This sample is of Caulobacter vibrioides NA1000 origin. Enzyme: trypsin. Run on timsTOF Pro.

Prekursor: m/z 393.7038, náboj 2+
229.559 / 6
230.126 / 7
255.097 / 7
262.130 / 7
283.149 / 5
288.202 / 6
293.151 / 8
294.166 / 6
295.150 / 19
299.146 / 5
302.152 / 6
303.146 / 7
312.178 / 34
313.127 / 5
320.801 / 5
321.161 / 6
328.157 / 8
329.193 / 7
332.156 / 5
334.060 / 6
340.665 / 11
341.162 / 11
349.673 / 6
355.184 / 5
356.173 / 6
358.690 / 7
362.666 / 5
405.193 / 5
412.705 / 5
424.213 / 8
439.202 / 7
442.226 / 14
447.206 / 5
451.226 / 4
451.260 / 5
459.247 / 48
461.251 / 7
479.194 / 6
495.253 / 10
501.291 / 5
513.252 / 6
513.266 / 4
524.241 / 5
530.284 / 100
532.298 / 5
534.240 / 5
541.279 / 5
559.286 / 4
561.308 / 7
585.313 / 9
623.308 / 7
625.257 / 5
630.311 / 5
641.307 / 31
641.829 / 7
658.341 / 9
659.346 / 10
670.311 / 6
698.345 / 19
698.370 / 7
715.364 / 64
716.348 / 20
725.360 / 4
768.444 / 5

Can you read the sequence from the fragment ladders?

With a charge of 2+, the precursor at m/z 393.7038 amounts to 785.393 Da as a neutral molecule.

From the C-terminus, the y series, with water plus one proton (19.018) as its origin:
y2 312.178: +293.160 = a gap that may be H + R (this step gives no order)
y3 459.247: +147.069 = F
y4 530.284: +71.037 = A
y5 658.341: +128.057 = Q
y6 715.364: +57.023 = G
From the final y ion to the full peptide (MH+): 71.04 = A

The steps fix AGQAF<gap 293.160>, where a mass stands for residues that they leave open.

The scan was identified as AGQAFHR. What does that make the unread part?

- HR: calculated 293.160, observed 293.160
The whole peptide comes to 785.393 Da, against 785.393 measured.

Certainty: 0.99
Fragment annotation: 530.28 y4, 715.36 y6, 459.25 y3, 312.18 y2, 295.15 y2-17, 658.34 y5, 513.25 y4-17, 321.16 y5-17^2, 356.17 int AFH, 349.67 y6-17^2, 294.17 y2-18